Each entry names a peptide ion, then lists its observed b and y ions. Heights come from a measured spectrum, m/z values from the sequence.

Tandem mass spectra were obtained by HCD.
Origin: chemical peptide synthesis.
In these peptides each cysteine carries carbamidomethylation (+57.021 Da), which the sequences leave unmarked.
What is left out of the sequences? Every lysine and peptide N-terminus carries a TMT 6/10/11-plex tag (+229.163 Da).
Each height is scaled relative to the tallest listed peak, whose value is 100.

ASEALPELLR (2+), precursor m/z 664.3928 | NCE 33
175.119 68 y1
288.203 6 y2
301.207 34 b1
388.239 10 b2
401.287 43 y3
517.282 28 b3
588.319 38 b4
627.382 25 y5
701.403 100 b5
740.466 7 y6
811.504 21 y7
927.498 43 b7
940.546 7 y8
1027.578 23 y9
1040.583 16 b8
1153.667 12 b9

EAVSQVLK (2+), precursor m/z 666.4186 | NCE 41
359.213 88 b1
376.276 77 y1
430.250 100 b2
489.360 55 y2
529.318 59 b3
588.428 23 y3
616.350 36 b4
744.409 69 b5
803.519 31 y5
843.477 35 b6
902.587 10 y6
956.561 14 b7
973.624 13 y7

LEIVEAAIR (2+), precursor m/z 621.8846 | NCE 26
175.119 90 y1
288.203 6 y2
343.254 53 b1
359.240 5 y3
430.277 100 y4
472.297 50 b2
559.320 11 y5
585.381 25 b3
658.388 19 y6
684.449 21 b4
771.472 39 y7
813.492 92 b5
884.529 27 b6
900.515 52 y8
955.566 70 b7
1068.650 46 b8

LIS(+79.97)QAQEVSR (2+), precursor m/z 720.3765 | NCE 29
175.119 47 y1
262.151 23 y2
343.254 100 b1
361.219 54 y3
456.338 60 b2
490.262 12 y4
618.321 23 y5
689.358 37 y6
817.416 63 y7
822.432 17 b5
950.491 11 b6
984.415 12 y8
1079.534 15 b7

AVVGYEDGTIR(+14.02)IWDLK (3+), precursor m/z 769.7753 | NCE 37
301.207 54 b1
376.276 26 y1
400.276 56 b2
489.360 100 y2
499.344 36 b3
556.366 18 b4
593.879 2 y7++
604.387 19 y3
672.914 100 y9++
702.888 7 b11++
719.429 12 b5
730.427 12 y10++
759.430 2 b12++
790.466 30 y4
794.948 3 y11++
848.472 11 b6
876.480 3 y12++
903.550 16 y5
904.991 17 y13++
909.983 39 b14++
954.525 16 y14++
963.498 35 b7
966.525 2 b15++
1004.059 11 y15++
1020.520 4 b8
1121.568 9 b9
1234.652 3 b10
1751.953 2 y12

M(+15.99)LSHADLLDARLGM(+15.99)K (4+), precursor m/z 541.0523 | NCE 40
347.212 9 y4++
357.694 46 b4++
376.276 51 y1
377.206 43 b1
393.212 11 b5++
450.726 100 b6++
459.597 3 y10+++
460.781 66 y6++
490.290 46 b2
507.268 11 b7++
518.295 17 y7++
528.962 3 y12+++
574.837 17 y8++
577.322 83 b3
580.333 17 y3
621.323 9 b9++
631.379 20 y9++
688.892 26 y10++
693.417 43 y4
714.381 9 b4
724.411 23 y11++
836.456 9 y13++

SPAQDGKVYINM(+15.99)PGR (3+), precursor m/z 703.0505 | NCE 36
175.119 26 y1
317.202 78 b1
329.193 26 y3
485.292 7 b3
571.832 37 b7++
590.271 4 y5
613.351 11 b4
621.366 41 b8++
690.387 59 y10++
702.898 56 b9++
728.378 100 b5
759.440 30 b10++
785.399 7 b6
816.461 52 b11++
866.419 11 y7
889.979 11 b12++
895.975 30 y14++
965.487 7 y8
967.016 11 b14++